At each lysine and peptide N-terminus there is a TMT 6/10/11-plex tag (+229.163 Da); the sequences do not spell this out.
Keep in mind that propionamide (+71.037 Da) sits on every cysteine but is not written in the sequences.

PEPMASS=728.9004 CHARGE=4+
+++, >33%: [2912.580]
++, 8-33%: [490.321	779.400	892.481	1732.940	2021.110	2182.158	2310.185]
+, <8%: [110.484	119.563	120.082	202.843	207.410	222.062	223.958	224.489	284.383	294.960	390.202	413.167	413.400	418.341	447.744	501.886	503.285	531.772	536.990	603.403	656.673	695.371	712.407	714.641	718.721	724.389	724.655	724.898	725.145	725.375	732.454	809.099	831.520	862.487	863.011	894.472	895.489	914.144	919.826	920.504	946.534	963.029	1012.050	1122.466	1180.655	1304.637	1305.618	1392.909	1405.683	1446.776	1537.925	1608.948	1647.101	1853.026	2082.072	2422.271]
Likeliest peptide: CVFELPAEN(deam)AKPHDVEINK - firm
Formula: C122[13C]12H213N28[15N]3O38S
Precursor error: +0.1 ppm
Intensity explained: 72%
Cleavages seen: 13 of 18
Organism: Mus musculus
Residues the ladder does not order: C1-V2, F3-E4, P6-A7, P12-H13, N18-K19
Fragment assignments: 490.321 y(2); 603.403 y(3); 732.454 y(4); 831.520 y(5); 946.534 y(6); 1180.655 y(8); 1537.925 y(9); 1608.948 y(10); 536.990 y(10)^3; 862.487 y(11)^2; 1853.026 y(12); 2021.110 y(14); 503.285 b(2); 779.400 b(4); 892.481 b(5); 1304.637 b(9); 1732.940 b(11); 2082.072 b(14); 2310.185 b(16); 724.389 parent-H2O^4; 724.655 parent-NH3^4; 2912.580 parent; 390.202 internal-FEL; 413.167 internal-PAEN(deam); 120.082 Imm-F

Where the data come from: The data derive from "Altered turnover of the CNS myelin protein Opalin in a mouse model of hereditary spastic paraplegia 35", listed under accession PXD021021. The sample was prepared from Mus musculus. Digested with trypsin. The spectra were recorded on LTQ Orbitrap Velos. The peak lists were processed by MaxQuant, which moves fragments of known charge to their 1+ m/z.